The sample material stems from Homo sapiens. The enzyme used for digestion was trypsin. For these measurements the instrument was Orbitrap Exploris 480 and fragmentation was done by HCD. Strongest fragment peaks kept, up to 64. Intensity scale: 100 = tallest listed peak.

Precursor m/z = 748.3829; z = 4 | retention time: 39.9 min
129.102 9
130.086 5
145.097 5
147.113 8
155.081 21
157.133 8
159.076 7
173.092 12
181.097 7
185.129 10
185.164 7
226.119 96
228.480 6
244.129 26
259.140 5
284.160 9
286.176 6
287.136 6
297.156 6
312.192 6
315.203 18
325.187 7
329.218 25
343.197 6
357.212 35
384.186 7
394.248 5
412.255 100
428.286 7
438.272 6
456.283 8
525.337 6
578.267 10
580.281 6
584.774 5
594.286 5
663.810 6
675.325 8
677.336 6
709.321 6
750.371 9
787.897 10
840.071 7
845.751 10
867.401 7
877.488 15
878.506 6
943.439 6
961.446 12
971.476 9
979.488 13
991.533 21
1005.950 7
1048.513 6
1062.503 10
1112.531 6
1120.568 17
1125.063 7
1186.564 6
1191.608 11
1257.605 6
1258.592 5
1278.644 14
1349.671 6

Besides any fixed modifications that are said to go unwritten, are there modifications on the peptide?
No reportable modification.

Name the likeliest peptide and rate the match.
ATALVGTGAPGHPQASPGAASAENGGTHLPPAK
P(correct): 99%

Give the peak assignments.
y1-H2O (129.102), y1-NH3 (130.086), a2 (145.097), y1 (147.113), b2-H2O (155.081), int(AL-CO) (157.133), int(GT) (159.076), b2 (173.092), int(AL) (185.129), b3-H2O (226.119), b3 (244.129), int(TAL) (286.176), int(QAS) (287.136), int(PQA) (297.156), y3 (315.203), a4 (329.218), b4 (357.212), int(PQAS) (384.186), y4 (412.255), a5 (428.286), b5-H2O (438.272), b5 (456.283), y5 (525.337), y24^3+ (750.371), y17^2+ (787.897), y28^3+ (845.751), y9 (877.488), y21^2+ (979.488), y10 (991.533), b24-H2O^2+ (1048.513), y11 (1120.568), y24^2+ (1125.063), y12 (1191.608), y13 (1278.644), y14 (1349.671)

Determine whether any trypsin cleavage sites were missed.
No missed sites.

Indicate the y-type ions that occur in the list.
y1, y3, y4, y5, y9, y10, y11, y12, y13, y14, y17, y21, y24 and y28.